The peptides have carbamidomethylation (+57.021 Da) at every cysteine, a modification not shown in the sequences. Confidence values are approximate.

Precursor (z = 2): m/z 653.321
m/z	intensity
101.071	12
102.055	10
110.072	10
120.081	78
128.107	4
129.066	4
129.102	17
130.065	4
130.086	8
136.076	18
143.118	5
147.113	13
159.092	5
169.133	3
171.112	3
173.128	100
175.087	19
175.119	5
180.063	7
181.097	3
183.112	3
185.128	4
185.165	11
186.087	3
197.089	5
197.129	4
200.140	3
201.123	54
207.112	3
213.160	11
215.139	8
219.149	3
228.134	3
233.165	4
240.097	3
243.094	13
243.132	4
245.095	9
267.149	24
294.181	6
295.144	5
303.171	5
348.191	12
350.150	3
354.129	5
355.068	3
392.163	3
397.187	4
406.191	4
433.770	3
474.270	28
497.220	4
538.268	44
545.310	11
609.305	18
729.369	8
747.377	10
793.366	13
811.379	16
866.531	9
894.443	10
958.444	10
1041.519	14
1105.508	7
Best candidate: TVFFW[+15.9949]APM[+15.9949]FK
Confidence: tentative
Close rivals: TVFFW[+15.9949]AP[+15.9949]MFK [speculative]
Source protein: Mitochondrial pyruvate carrier (mpc2b, Q7ZUJ3) | Precursor neutral mass: 1304.627 Da
Peak labels for the first candidate: 147.113 [y1] | 294.181 [y2] | 538.268 [y4] | 609.305 [y5] | 811.379 [y6] | 406.191 [y6^2] | 958.444 [y7] | 1105.508 [y8] | 201.123 [b2] | 348.191 [b3] | 129.102 [y1-H2O] | 130.086 [y1-NH3] | 474.270 [y4-CH4SO] | 545.310 [y5-CH4SO] | 747.377 [y6-CH4SO] | 894.443 [y7-CH4SO] | 1041.519 [y8-CH4SO] | 183.112 [b2-H2O] | 173.128 [a2] | 245.095 [int. PM[+15.9949]] | 267.149 [int. FF-CO] | 295.144 [int. FF] | 350.150 [int. FW[+15.9949]] | 392.163 [int. PM[+15.9949]F] | 497.220 [int. FFW[+15.9949]] | 120.081 [immonium F] | 159.092 [immonium W]

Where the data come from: Source species: Danio rerio. Peptides were generated by digestion with trypsin. These spectra were measured on Q Exactive. Fragment peaks have been charge-reduced to 1+ wherever their charge could be determined.